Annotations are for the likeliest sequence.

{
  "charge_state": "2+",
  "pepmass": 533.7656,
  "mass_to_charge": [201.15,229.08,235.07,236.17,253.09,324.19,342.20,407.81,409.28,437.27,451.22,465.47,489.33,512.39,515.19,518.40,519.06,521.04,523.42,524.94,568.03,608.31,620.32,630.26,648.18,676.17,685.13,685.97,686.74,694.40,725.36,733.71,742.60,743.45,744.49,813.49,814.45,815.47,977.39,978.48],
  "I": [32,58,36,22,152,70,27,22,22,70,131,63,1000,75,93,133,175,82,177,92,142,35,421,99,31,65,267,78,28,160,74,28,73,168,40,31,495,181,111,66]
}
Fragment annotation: 253.09 y2, 437.27 y4, 229.08 b2, 342.20 b3, 630.26 b5, 743.45 b6, 814.45 b7, 977.39 b8, 235.07 y2-H2O, 201.15 a2, 524.94 prec-H2O++, 744.49 b6 isotope, 815.47 b7 isotope, 978.48 b8 isotope
Peptide matches:
1) DIIC[Carbamidomethyl]QIAYA (firm, 99%)
Modifications: carbamidomethylation on C4 | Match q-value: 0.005 | Order not shown by the fragments: D1-I2, C4-Q5

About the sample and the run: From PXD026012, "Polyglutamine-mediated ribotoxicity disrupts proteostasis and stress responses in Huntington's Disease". The study's record names Homo sapiens and Mus musculus. Sample conditions: method: CID, ion trap MS/MS peak list (MaxQuant). enzyme=trypsin. MS2 resolution: low (0.5 m/z tolerance).